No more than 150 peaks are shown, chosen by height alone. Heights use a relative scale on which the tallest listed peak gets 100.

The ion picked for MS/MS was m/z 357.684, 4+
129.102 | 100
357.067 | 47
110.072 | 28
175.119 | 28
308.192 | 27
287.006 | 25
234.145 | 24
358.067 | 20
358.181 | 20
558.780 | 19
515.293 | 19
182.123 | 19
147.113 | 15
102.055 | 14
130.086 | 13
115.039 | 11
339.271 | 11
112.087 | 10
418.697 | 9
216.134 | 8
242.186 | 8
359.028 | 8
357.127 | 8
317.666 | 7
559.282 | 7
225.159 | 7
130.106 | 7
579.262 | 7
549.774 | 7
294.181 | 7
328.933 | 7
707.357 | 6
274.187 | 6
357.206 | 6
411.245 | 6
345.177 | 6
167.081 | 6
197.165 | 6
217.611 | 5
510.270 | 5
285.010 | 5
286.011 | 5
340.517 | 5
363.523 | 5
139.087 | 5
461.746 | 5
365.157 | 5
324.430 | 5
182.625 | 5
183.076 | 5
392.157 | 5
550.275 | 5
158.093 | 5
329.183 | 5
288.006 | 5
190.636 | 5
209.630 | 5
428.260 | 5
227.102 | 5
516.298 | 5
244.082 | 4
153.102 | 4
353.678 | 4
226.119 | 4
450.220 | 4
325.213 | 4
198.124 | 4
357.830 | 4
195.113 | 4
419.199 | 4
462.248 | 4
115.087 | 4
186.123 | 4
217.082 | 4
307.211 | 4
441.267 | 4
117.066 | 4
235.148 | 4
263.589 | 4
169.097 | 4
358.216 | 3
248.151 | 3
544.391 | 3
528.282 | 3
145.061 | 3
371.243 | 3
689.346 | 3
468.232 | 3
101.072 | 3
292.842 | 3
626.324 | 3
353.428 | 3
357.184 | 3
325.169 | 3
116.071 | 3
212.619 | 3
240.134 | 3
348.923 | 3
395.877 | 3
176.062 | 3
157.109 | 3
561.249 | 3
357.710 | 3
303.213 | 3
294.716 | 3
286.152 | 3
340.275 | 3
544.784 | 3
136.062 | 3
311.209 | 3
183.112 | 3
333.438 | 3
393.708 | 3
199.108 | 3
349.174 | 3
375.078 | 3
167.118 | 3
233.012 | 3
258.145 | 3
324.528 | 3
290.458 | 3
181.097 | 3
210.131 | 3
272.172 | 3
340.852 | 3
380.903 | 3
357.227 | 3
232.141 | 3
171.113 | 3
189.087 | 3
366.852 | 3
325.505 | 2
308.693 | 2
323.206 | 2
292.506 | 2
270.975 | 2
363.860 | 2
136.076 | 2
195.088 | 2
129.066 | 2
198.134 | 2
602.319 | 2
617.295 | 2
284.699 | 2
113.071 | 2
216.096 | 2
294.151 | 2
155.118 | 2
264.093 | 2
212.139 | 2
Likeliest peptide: KIS[+79.9663]PSKKESESK, very high, 99%
Mods: phosphorylation on S3
Bonds covered: 8 of 11
Protein match: Replication factor C subunit 1 (RFC1, P35251)
Position in protein: 516-527
Order not fixed by the main ion series: K1-I2, S5-K6, S9-E10
Peaks accounted for: 102.055 [immonium E], 129.102 [y(1)-H2O], 130.086 [y(1)-NH3], 130.106 [y(1)-H2O isotope], 147.113 [y(1)], 216.134 [y(2)-H2O], 225.159 [b(2)-NH3], 234.145 [y(2)], 235.148 [y(2) isotope], 242.186 [b(2)], 248.151 [b(5)-H3PO4++], 311.209 [b(3)-H3PO4], 340.517 [y(9)+++], 340.852 [y(9)+++ isotope], 345.177 [y(3)-H2O], 353.428 [precursor-NH3++++], 353.678 [precursor-NH3++++ isotope], 392.157 [b(3)-NH3], 450.220 [y(4)], 461.746 [y(8)++], 462.248 [y(8)++ isotope], 510.270 [y(9)++], 544.784 [y(10)-H3PO4++], 561.249 [y(5)-H2O], 579.262 [y(5)], 689.346 [y(6)-H2O], 707.357 [y(6)]

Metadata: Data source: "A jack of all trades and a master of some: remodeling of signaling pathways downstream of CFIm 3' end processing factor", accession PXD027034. The sample under study is from Homo sapiens. Sample conditions: material: cultured cells (cell line). Recorded on Q Exactive HF.